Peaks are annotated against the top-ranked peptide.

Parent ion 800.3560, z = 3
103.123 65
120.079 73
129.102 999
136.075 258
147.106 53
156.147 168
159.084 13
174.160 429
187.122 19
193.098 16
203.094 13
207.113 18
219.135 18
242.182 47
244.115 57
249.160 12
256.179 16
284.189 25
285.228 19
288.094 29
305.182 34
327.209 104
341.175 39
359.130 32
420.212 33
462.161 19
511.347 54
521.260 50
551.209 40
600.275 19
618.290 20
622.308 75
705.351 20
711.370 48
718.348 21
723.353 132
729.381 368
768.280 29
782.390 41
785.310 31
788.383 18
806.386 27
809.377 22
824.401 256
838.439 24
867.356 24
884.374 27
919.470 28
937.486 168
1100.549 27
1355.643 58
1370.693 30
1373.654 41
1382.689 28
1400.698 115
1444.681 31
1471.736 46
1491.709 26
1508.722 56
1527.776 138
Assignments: 305.18: y3 +ASK; 420.21: y4 +D; 521.26: y5 +T; 622.31: y6 +T; 723.35: y7 +T; 824.40: y8 +T; 937.49: y9 +L; 1100.55: y10 +Y; 551.21: b5; 785.31: b7 +YA; 884.37: b8 +V; 129.10: y1-18; 705.35: y7-18; 806.39: y8-18; 919.47: y9-18; 768.28: b7-17; 867.36: b8-17; 207.11: a2; 120.08: immonium F; 136.08: immonium Y
Assignment: FSDNSYAVAGDDGYLTTTTDASK (99%)
Precursor error: +0.6 ppm | Matched intensity: 49%

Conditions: Proteins were proteolysed with trypsin.